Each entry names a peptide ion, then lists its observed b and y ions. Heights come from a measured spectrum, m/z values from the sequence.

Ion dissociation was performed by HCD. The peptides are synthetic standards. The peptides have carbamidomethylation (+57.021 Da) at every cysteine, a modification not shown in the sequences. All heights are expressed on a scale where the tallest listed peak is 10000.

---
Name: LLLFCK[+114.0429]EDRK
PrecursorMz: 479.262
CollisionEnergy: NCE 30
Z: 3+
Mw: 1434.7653
mz: [147.1128,227.1754,303.2139,418.2408,475.2296,547.2834,548.7639,605.3058,661.8479,789.4213,949.4520,1096.5204]
intensity: [200,2900,1200,400,2400,600,5000,10000,3000,1000,1801,700]
ann: ["y1","b2","y2","y3","y6(2+)","y4","y7(2+)","y8(2+)","y9(2+)","y5","y6","y7"]

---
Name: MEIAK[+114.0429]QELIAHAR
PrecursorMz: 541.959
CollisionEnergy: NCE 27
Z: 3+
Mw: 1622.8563
mz: [175.1190,192.1111,227.6297,246.1561,261.0904,284.1717,340.7137,374.1744,383.2150,405.2350,445.2115,454.2521,469.2643,472.7289,529.2710,567.3362,590.3333,625.8518,680.4202,682.3939,687.3494,725.3796,746.9152,809.4628,815.4080,937.5214,944.4506,1057.5347,1170.6188,1179.6593]
intensity: [500,300,500,900,7002,700,500,1300,2000,100,500,5498,600,300,300,4199,3701,7700,1899,10000,400,100,4399,1500,200,1801,600,600,100,100]
ann: ["y1","y3(2+)","y4(2+)","y2","b2","y5(2+)","y6(2+)","b3","y3","y7(2+)","b4","y4","y8(2+)","b7(2+)","b8(2+)","y5","y9(2+)","y10(2+)","y6","y11(2+)","b5","b12(2+)","y12(2+)","y7","b6","y8","b7","b8","b9","y9"]

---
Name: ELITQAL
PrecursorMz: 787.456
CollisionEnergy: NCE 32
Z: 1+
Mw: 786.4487
mz: [132.1019,203.1390,243.1339,331.1976,356.2180,432.2453,457.2657,656.3614]
intensity: [1591,795,10000,1704,3181,2159,1932,1591]
ann: ["y1","y2","b2","y3","b3","y4","b4","b6"]

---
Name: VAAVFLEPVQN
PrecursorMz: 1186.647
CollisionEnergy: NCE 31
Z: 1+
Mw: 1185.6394
mz: [171.1128,242.1499,261.1194,341.2183,360.1878,457.2405,488.2867,586.2831,601.3708,730.4134,827.4662]
intensity: [400,1899,4099,1200,700,10000,1000,800,1400,800,200]
ann: ["b2","b3","y2","b4","y3","y4","b5","y5","b6","b7","b8"]

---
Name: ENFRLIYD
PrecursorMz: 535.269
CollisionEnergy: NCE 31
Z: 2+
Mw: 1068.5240
mz: [134.0448,244.0928,297.1081,330.6768,387.2189,413.7265,523.2762,547.2623,660.3464,679.3774,773.4304,826.4457,936.4938,940.4887]
intensity: [2800,900,10000,500,200,1100,500,1400,3799,800,8599,2800,900,700]
ann: ["y1","b2","y2","b5(2+)","b6(2+)","y6(2+)","y4","b4","b5","y5","b6","y6","b7","y7"]

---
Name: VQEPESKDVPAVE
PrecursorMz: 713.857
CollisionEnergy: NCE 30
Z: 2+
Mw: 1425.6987
mz: [148.0604,228.1343,247.1288,357.1768,415.2187,457.2167,535.7719,555.2773,590.7958,640.3301,913.4261,1012.4946,1070.5364,1180.5845,1199.5790]
intensity: [2200,10000,3601,4900,5898,600,800,800,1400,600,1500,3799,6001,2200,2000]
ann: ["y1","b2","y2","b3","y4","b8(2+)","y10(2+)","b10(2+)","b11(2+)","b12(2+)","b8","b9","y10","b11","y11"]

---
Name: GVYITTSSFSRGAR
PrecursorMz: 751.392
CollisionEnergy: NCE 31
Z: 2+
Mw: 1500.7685
mz: [157.0972,175.1190,303.1775,320.1605,433.2445,434.2252,484.7491,534.2922,535.2729,591.8149,664.3357,673.3466,693.3791,722.8808,780.4111,867.4431,968.4908,1069.5385,1182.6226,1199.6055,1327.6641,1345.6859]
intensity: [800,4700,1500,10000,1200,500,700,1100,1100,2600,500,5801,700,600,700,1500,1700,3101,900,800,1899,1100]
ann: ["b2","y1","y3","b3","b4","y8(2+)","y9(2+)","b5","y10(2+)","y11(2+)","b13(2+)","y12(2+)","y6","y13(2+)","y7","y8","y9","y10","y11","b11","b13","y12"]